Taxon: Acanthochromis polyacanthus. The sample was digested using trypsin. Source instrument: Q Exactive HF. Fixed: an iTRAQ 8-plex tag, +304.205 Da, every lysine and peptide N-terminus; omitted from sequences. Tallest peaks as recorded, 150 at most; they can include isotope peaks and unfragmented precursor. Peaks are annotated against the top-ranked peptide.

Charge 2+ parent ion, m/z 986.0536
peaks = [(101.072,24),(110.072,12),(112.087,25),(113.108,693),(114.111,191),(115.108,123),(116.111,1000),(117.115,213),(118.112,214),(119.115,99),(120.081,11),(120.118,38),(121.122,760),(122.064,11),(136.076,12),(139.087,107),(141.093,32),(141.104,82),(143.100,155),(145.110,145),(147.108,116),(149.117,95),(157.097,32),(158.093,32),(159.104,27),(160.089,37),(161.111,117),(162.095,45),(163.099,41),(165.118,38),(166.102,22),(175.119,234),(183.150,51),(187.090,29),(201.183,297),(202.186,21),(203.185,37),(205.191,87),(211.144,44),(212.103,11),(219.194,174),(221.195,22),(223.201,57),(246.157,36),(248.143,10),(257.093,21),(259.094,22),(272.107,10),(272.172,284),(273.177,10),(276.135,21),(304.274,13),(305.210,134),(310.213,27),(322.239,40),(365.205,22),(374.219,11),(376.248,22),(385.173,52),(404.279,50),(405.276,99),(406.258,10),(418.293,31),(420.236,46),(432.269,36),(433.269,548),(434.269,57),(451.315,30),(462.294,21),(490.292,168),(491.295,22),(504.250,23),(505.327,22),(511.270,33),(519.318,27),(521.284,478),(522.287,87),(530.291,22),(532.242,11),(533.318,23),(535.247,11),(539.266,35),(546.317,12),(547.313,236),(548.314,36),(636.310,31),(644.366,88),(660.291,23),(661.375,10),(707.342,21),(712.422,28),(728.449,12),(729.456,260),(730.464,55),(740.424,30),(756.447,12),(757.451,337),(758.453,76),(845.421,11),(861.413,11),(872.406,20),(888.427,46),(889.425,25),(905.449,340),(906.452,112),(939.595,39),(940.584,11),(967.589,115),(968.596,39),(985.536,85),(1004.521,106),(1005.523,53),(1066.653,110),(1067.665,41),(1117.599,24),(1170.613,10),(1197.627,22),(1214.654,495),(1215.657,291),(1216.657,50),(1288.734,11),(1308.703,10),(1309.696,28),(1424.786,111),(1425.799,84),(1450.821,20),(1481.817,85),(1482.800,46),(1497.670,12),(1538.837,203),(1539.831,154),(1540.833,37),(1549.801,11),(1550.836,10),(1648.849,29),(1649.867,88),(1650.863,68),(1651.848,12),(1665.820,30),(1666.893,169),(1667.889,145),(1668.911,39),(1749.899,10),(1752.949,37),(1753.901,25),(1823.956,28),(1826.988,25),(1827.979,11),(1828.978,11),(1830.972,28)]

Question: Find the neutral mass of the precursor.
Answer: It is 1970.093 Da, since (m/z − 1.00728) × 2 gives that value.

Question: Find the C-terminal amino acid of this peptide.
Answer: Arginine, written R.

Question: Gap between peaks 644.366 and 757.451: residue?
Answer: Spacing 113.085 -> leucine or isoleucine (L/I), residue mass 113.084.

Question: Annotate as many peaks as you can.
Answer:
y1 +R	175.12
y2 +A	246.16
y3 +Q	374.22
y4 +F	521.28
y5 +D	636.31
y6 +A	707.34
y8 +PT	905.45
y9 +V	1004.52
y10 +I	1117.60
y11 +P	1214.65
y13 +PI	1424.79
y14 +G	1481.82
y15 +G	1538.84
b1 +Q	433.27
b2 +G	490.29
b3 +G	547.31
b4 +P	644.37
b5 +I	757.45
b7 +PI	967.59
b8 +V	1066.65
b12	1450.82
y1-NH3	158.09
y8-NH3	888.43
y11-NH3	1197.63
b3-NH3	530.29
b5-NH3	740.42
a1	405.28
a2	462.29
a3	519.32
a5	729.46
a7	939.60
internal PI-CO	183.15
internal PI	211.14
internal GGP	212.10
internal FQ	276.14
internal PIV	310.21
internal PTAD	385.17
internal PTADF	532.24
imm. Q	101.07
imm. R-NH3	112.09
whole tag	305.21
reporter ion	113.11
reporter ion	114.11
reporter ion	115.11
reporter ion	116.11
reporter ion	117.12
reporter ion	118.11
reporter ion	119.12
reporter ion	120.12
reporter ion	121.12
b1 M+1	434.27
b2 M+1	491.30
y4 M+1	522.29
b3 M+1	548.31
a5 M+1	730.46
b5 M+1	758.45
y8-NH3 M+1	889.43
y8 M+1	906.45
b7 M+1	968.60
y9 M+1	1005.52
b8 M+1	1067.67
y11 M+1	1215.66
y11 M+2	1216.66
y13 M+1	1425.80
y15 M+1	1539.83
y15 M+2	1540.83

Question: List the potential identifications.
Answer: {"QGGPIPIVPTADFQAR": "99%"}

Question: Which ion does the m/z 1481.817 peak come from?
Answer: m/z 1481.817 is labelled y14, which refers to the last 14 residues (GPIPIVPTADFQAR), charge 1+.

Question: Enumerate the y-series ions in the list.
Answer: y1, y2, y3, y4, y5, y6, y8, y9, y10, y11, y13, y14 and y15.

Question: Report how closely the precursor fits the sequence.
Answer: Calculated m/z: 986.0519; error: +1.7 ppm.

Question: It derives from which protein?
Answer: glutamate dehydrogenase [NAD(P)(+)] (A0A3Q1G075), residues 465 to 480; number of other genes with the same peptide: 1.